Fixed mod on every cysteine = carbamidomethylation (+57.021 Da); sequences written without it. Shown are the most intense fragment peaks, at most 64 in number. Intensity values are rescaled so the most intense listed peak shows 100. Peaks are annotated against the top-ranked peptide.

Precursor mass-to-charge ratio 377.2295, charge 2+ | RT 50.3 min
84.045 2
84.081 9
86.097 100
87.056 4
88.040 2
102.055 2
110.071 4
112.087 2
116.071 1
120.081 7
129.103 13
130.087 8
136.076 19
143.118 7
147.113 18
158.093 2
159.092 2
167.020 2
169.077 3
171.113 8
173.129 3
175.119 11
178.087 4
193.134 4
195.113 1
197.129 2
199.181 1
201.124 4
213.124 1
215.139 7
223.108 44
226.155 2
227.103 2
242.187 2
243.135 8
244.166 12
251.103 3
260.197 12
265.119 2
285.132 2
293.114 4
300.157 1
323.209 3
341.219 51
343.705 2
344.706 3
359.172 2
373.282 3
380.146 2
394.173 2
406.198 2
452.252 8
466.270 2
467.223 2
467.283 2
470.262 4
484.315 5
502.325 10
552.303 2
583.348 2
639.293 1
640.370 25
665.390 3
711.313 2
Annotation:
* 84.045 = Imm-E-H2O
* 84.081 = Imm-K-NH3
* 86.097 = Imm-L/I
* 102.055 = Imm-E
* 129.103 = y1-H2O+
* 130.087 = y1-NH3+
* 143.118 = a2+
* 147.113 = y1+
* 171.113 = b2+
* 195.113 = int(PP)
* 215.139 = int(IE-CO)
* 226.155 = y2-H2O+
* 227.103 = int(EP)
* 243.135 = int(IE)
* 244.166 = y2+
* 300.157 = int(GIE)
* 323.209 = y3-H2O+
* 341.219 = y3+
* 452.252 = y4-H2O+
* 470.262 = y4+
* 583.348 = y5+
* 640.370 = y6+
Best hit: LGIEPPK
Confidence: secure, 99%
Molecular formula: C35H60N8O10; Calculated monoisotopic mass: 752.4432 Da; Matched intensity: 61%; Cleavages seen: 6 of 6; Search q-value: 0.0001; Protein match: 26S proteasome regulatory subunit 7 (101744256, A0A8R1WIX3); Measured neutral mass: 752.444 Da; Residues whose order the peaks leave open: none

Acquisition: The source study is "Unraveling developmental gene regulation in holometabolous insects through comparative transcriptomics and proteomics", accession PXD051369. Species of origin: Bombyx mori. Recorded for this sample: material: whole animal; time: pupa, day 3 post-pupation; stage: pupa. Proteins were cut into peptides with trypsin. Acquired on Orbitrap Exploris 480 with HCD.